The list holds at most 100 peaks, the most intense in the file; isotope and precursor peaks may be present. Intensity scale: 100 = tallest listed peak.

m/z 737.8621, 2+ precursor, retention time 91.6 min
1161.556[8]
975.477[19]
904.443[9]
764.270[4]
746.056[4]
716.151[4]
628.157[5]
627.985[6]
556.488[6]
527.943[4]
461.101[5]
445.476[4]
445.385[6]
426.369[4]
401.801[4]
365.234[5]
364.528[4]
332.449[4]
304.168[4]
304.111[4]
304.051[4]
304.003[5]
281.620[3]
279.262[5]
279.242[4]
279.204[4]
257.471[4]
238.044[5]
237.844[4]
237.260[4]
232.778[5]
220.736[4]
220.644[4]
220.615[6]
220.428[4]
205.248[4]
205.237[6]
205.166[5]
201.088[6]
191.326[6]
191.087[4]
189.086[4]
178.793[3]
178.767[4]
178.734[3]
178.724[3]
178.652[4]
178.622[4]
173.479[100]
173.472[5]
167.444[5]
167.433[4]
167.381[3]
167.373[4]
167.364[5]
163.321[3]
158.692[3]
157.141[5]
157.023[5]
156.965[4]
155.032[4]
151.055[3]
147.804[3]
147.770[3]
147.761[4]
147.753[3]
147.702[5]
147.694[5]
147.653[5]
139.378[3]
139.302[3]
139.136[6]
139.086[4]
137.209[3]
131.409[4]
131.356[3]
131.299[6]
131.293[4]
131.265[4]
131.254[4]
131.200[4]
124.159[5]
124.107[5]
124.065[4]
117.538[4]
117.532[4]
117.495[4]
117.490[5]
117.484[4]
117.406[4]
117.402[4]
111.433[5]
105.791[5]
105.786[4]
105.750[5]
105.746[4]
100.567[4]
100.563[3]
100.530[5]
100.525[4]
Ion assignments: 904.443 (y8) | 975.477 (y9) | 1161.556 (y10) | 201.088 (b2)
ID: EALWAALTEDEAR (prob. 90%)
Modified residues: none
Elemental formula: C64H99N17O23
Calculated mass: 1473.7100 Da
Bonds covered: 4 of 12
Source protein: DUF342 domain-containing protein (DVU_1448, Q72C36)
Protein positions: 311-323
Neutral mass: 1473.710 Da
Order taken from the database: E1-A2, A6-R13

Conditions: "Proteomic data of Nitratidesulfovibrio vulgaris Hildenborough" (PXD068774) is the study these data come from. The sample was obtained from Nitratidesulfovibrio vulgaris str. Hildenborough. Experimental condition: strain: Hildenborough DSM 644; material: whole cell pellet; treatment: no sulfamethoxazole; dose: 0 µM; medium: hydrogen, acetate, sulfate; time: day 31, late stationary phase; extract: tryptic digest of crude extract. Protease used: trypsin. Note that the data were acquired on Orbitrap Fusion with HCD fragmentation.